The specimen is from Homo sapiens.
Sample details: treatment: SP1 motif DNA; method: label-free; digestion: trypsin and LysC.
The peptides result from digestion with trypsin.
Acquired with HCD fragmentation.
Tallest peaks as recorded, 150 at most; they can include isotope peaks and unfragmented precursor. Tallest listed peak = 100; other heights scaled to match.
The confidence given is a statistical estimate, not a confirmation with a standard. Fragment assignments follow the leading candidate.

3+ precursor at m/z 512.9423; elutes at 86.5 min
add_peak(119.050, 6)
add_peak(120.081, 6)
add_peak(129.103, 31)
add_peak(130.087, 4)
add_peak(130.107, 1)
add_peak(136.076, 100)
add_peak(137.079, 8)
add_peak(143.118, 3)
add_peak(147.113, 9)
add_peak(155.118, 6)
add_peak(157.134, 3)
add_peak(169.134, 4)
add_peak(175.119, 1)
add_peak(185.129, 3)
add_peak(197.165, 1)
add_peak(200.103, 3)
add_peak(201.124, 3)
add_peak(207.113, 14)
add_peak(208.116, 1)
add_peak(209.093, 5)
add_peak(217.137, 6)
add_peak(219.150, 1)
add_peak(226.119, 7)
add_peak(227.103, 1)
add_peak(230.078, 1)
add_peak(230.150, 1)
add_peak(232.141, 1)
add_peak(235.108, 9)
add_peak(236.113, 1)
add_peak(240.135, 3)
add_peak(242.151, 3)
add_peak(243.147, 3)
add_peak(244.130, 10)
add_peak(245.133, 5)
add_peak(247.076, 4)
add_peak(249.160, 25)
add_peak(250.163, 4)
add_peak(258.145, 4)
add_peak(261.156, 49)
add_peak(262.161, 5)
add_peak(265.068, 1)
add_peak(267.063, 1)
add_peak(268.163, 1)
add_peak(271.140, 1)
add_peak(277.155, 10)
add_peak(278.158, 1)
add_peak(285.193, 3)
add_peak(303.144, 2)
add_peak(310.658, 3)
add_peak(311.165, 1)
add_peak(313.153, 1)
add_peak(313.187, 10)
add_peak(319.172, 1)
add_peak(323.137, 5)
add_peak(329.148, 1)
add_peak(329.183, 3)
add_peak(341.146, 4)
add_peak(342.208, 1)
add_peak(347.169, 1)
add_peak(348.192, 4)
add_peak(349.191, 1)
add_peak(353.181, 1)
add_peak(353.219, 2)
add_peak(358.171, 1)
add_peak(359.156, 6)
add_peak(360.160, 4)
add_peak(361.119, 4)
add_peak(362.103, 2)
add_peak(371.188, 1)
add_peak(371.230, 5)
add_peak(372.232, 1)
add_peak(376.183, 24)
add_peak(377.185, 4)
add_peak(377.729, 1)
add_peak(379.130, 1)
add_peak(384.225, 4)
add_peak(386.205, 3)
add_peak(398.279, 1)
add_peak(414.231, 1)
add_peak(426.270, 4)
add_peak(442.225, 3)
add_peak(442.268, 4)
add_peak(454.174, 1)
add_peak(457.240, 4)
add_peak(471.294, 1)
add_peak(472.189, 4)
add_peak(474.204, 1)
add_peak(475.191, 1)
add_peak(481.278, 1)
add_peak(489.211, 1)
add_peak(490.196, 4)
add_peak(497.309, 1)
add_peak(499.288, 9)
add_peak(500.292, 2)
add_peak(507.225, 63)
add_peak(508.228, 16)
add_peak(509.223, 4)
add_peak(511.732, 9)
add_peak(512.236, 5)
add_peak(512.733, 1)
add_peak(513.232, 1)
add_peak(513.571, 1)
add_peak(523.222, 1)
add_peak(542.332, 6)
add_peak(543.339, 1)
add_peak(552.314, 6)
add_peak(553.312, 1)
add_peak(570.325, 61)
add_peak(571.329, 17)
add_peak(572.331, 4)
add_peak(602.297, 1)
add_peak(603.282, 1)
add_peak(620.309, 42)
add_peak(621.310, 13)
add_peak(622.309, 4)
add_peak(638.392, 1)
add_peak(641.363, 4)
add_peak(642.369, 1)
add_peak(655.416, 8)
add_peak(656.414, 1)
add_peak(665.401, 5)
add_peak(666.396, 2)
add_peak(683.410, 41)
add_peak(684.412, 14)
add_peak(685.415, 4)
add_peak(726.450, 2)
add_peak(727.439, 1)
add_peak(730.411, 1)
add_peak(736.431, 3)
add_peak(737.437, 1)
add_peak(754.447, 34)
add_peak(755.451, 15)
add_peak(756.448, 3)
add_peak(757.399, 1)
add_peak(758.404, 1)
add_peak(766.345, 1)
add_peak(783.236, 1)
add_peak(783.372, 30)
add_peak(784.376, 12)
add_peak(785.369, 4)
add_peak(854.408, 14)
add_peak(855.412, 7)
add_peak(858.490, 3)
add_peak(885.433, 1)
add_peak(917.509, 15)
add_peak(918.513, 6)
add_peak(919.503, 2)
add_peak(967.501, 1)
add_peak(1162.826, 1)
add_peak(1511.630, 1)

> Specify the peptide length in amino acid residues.
Residues: 14.

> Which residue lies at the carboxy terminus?
That is lysine (K).

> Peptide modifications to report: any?
The answer is no.

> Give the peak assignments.
136.076 imm. Y; 507.225 y4; 570.325 b6; 261.156 y2; 620.309 y5; 683.410 b7; 754.447 b8; 129.103 y1-H2O; 783.372 y6; 376.183 y3; 571.329 b6 isotope; 508.228 y4 isotope; 755.451 b8 isotope; 917.509 b9; 854.408 y7; 207.113 int. AY-CO; 684.412 b7 isotope; 621.310 y5 isotope; 784.376 y6 isotope; 313.187 int. LAGA; 244.130 y2-NH3; 277.155 b6-NH3 2+; 499.288 b5; 147.113 y1; 235.108 int. AY; 137.079 imm. Y isotope; 655.416 a7; 855.412 y7 isotope; 552.314 b6-H2O; 542.332 a6; 918.513 b9 isotope; 359.156 y3-NH3; 217.137 int. IM-CO; 245.133 int. IM; 371.230 b3; 262.161 y2 isotope; 665.401 b7-H2O; 490.196 y4-NH3; 258.145 b2; 348.192 int. LAY; 360.160 int. IMD; 361.119 int. MDN; 685.415 b7 2nd isotope; 377.185 y3 isotope; 572.331 b6 2nd isotope; 442.268 b4; 247.076 int. MD; 130.087 y1-NH3; 622.309 y5 2nd isotope; 243.147 y2-H2O; 736.431 b8-H2O; 200.103 int. AGA; 240.135 b2-H2O; 157.134 int. LA-CO; 242.151 int. LAG; 185.129 int. LA; 310.658 y5 2+; 756.448 b8 2nd isotope; 726.450 a8; 353.219 b3-H2O; 500.292 b5 isotope; 523.222 int. YIMD; 358.171 y3-H2O; 553.312 b6-H2O isotope; 230.078 int. DN; 342.208 b7 2+; 766.345 y6-NH3; 230.150 a2; 474.204 int. IMDN; 602.297 y5-H2O; 603.282 y5-NH3; 208.116 int. AY-CO isotope; 130.107 y1-H2O isotope; 236.113 int. AY isotope; 737.437 b8-H2O isotope; 481.278 b5-H2O; 377.729 b8 2+; 967.501 y8; 656.414 a7 isotope; 489.211 y4-H2O; 471.294 a5; 543.339 a6 isotope; 372.232 b3 isotope

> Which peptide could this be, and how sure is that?
KELAGALAYIMDNK
Confidence in the match: firm, 99%

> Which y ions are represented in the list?
y1, y2, y3, y4, y5, y6, y7 and y8.